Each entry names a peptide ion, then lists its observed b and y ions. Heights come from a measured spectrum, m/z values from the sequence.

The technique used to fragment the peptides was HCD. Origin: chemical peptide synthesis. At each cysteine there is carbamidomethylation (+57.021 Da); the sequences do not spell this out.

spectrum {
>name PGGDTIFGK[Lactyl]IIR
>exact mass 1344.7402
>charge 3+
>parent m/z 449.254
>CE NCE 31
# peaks
    155.0815[7] b2
    175.1190[30] y1
    201.1472[1] y3++
    212.1030[12] b3
    288.2030[21] y2
    301.2052[8] y4++
    327.1299[43] b4
    329.7159[2] y5++
    401.2871[36] y3
    403.2502[22] y6++
    428.1776[33] b5
    473.2375[1] b9++
    529.7795[1] b10++
    541.2617[24] b6
    601.4032[17] y4
    658.4246[100] y5
    688.3301[4] b7
    745.3515[1] b8
    805.4930[67] y6
    945.4677[4] b9
    1058.5516[1] b10
}

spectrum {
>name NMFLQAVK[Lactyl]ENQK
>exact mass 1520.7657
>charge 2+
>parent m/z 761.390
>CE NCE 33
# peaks
    147.1128[13] y1
    246.0907[67] b2
    275.1714[6] y2
    389.2143[36] y3
    393.1591[100] b3
    409.2243[5] y6++
    506.2432[7] b4
    518.2569[26] y4
    705.3389[5] b6
    718.3730[58] y5
    817.4414[36] y6
    888.4785[57] y7
    1016.5371[33] y8
    1129.6212[39] y9
    1276.6896[22] y10
}

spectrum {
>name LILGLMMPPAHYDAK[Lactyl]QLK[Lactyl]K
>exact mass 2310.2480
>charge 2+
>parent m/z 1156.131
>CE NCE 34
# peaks
    227.1754[53] b2
    397.2809[100] b4
    641.4055[41] b6
    770.4119[50] y12++
    859.5247[25] y6
    1539.8165[68] y12
}

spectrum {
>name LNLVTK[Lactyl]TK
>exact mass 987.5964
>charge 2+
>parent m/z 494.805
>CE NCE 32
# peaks
    147.1128[40] y1
    228.1343[100] b2
    248.1605[15] y2
    275.1658[3] y4++
    324.7000[1] y5++
    341.2183[24] b3
    440.2867[1] b4
    448.2766[18] y3
    541.3344[1] b5
    549.3243[77] y4
    648.3926[47] y5
    761.4767[67] y6
    875.5197[42] y7
}

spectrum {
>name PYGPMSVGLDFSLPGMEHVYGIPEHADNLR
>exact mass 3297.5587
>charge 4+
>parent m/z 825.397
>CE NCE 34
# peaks
    175.1190[25] y1
    261.1234[12] b2
    288.2030[4] y2
    318.1448[15] b3
    363.1881[16] y6++
    402.2459[18] y3
    476.2358[23] y8++
    517.2729[12] y4
    546.2381[14] b5
    588.3100[19] y5
    633.2701[22] b6
    645.6441[14] y17+++
    725.3689[25] y6
    732.3385[9] b7
    760.8839[9] y13++
    761.3723[12] y20+++
    789.3600[9] b8
    854.4115[7] y7
    902.4440[6] b9
    919.4362[6] y16++
    951.4643[100] y8
    967.9625[62] y17++
    1017.4710[30] b10
    1024.5045[7] y18++
    1064.5483[9] y9
    1068.0205[7] y19++
    1121.5698[28] y10
    1141.5548[7] y20++
    1199.0682[7] y21++
    1284.6332[53] y11
    1383.7015[17] y12
    1520.7605[7] y13
}

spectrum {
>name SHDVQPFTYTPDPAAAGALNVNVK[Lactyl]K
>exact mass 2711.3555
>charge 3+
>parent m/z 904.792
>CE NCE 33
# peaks
    147.1128[38] y1
    225.0982[35] b2
    340.1252[26] b3
    347.2289[57] y2
    439.1936[42] b4
    446.2973[15] y3
    560.3402[33] y4
    567.2521[100] b5
    588.7697[14] b10++
    659.4086[10] y5
    662.8828[17] y13++
    773.4516[40] y6
    811.3734[16] b7
    878.4023[12] b17++
    886.5356[29] y7
    912.4210[21] b8
    957.5728[15] y8
    1014.5942[84] y9
    1075.4844[19] b9
    1085.6313[58] y10
    1137.5919[9] y21++
    1156.6685[25] y11
    1176.5320[23] b10
    1324.7583[33] y13
    1388.6117[15] b12
    1536.8380[27] y15
}

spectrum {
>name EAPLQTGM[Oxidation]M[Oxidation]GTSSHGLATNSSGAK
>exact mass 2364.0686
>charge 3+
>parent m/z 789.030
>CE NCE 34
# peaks
    147.1128[54] y1
    201.0870[20] b2
    218.1499[14] y2
    225.1214[7] y5++
    298.1397[100] b3
    411.2238[25] b4
    449.2354[21] y5
    563.2784[10] y6
    697.3515[6] b7
    761.3517[6] y16++
    1317.6393[6] y14
}

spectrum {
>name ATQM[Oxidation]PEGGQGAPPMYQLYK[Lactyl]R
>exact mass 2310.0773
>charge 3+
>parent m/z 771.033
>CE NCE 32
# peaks
    173.0921[1] b2
    175.1190[21] y1
    301.1506[1] b3
    375.2350[2] y2
    448.1860[11] b4
    538.2984[8] y3
    545.2388[1] b5
    585.8024[19] y8++
    634.3288[100] y9++
    731.3029[8] b7
    779.4410[8] y5
    819.4089[1] y14++
    916.3829[2] b9
    942.5043[13] y6
    973.4044[7] b10
    1044.4415[2] b11
    1073.5448[9] y7
    1170.5975[21] y8
    1267.6504[28] y9
    1338.6875[2] y10
    1395.7090[1] y11
    1532.6509[1] b15
    1660.7094[1] b16
}